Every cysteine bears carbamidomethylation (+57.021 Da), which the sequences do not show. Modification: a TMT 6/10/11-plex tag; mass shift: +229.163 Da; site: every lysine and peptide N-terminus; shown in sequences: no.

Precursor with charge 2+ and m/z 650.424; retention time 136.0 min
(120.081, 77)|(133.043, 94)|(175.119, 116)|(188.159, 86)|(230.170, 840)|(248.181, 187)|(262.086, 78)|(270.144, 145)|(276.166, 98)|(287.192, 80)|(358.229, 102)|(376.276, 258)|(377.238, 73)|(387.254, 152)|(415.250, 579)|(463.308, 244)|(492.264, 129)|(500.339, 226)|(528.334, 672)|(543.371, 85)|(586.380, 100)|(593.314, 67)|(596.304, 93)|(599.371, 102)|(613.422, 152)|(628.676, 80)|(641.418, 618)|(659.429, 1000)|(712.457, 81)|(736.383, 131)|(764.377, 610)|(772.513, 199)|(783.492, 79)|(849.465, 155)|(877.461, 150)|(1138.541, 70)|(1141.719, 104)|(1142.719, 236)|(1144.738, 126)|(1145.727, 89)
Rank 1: GQLLPVSK, probability 99%
PTMs: only the fixed ones; Elemental formula: C54[13C]8H108N12[15N]2O15; Intensity explained: 59%; Protein match: Epiplakin (EPPK1, P58107); Protein positions: 90-97; Measured neutral mass: 1298.833 Da; Order taken from the database: P5-V6
Labelled peaks:
mz,ion
230.17,tag ion
287.19,b1
376.28,y1
387.25,a2
415.25,b2
463.31,y2
500.34,a3
528.33,b3
613.42,a4
641.42,b4
659.43,y4
772.51,y5

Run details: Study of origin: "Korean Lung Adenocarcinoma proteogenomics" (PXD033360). Source organism: Homo sapiens. The sample: material: lung tissue; clinical group: never-smoker lung adenocarcinoma without EGFR or ALK alteration; extract: tryptic peptides, high-pH reversed-phase fraction, global proteome; fraction: 22. The digest was prepared with trypsin. The fragmentation method was HCD, and the measurements were made on Q Exactive.